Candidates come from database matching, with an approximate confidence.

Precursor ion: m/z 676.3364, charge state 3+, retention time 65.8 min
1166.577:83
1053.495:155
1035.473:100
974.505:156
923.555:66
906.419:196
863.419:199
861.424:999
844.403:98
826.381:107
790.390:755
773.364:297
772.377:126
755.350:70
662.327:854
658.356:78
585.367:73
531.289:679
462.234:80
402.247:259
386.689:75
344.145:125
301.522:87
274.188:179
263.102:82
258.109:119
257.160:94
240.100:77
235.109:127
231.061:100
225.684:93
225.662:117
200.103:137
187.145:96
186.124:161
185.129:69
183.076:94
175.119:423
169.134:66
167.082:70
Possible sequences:
* GKEFTLDDFLAQMEQVR	almost certain
Molecular formula: C89H139N23O29S
Calculated monoisotopic mass: 2025.9830 Da
Backbone bonds with an ion: 11 of 16
Source protein: Signal recognition particle protein (ffh, A0ABY6IG31)
Position in protein: 330-346
Protein's organism: Streptomyces peucetius
Order taken from the database: G1-K2, E3-F4, T5-D8
Peak labels: y(7) = 861.424, y(5) = 662.327, y(6) = 790.390, y(4) = 531.289, y(1) = 175.119, y(6)-NH3 = 773.364, y(3) = 402.247, b(8) = 906.419, y(2) = 274.188, b(2) = 186.124, y(8) = 974.505, b(9) = 1053.495, internal-AQ = 200.103, internal-DF-CO = 235.109, y(6)-H2O = 772.377, internal-LDD = 344.145, internal-EQ = 258.109, b(9)-H2O = 1035.473, internal-DD = 231.061, y(7)-NH3 = 844.403, y(2)-NH3 = 257.160, b(10) = 1166.577, internal-DF = 263.102, b(4) = 462.234, b(6)-H2O = 658.356, internal-EQ-H2O = 240.100, y(6)-H2O++ = 386.689, internal-LA = 185.129

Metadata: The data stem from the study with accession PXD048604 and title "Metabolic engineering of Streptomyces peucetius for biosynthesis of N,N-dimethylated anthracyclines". Species sampled: Streptomyces peucetius subsp. caesius. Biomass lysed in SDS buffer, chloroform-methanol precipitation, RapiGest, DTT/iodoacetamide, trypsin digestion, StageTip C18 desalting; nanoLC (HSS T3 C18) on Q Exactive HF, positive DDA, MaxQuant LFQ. Protease for the digest: trypsin. Fragmentation: HCD; instrument: Q Exactive HF.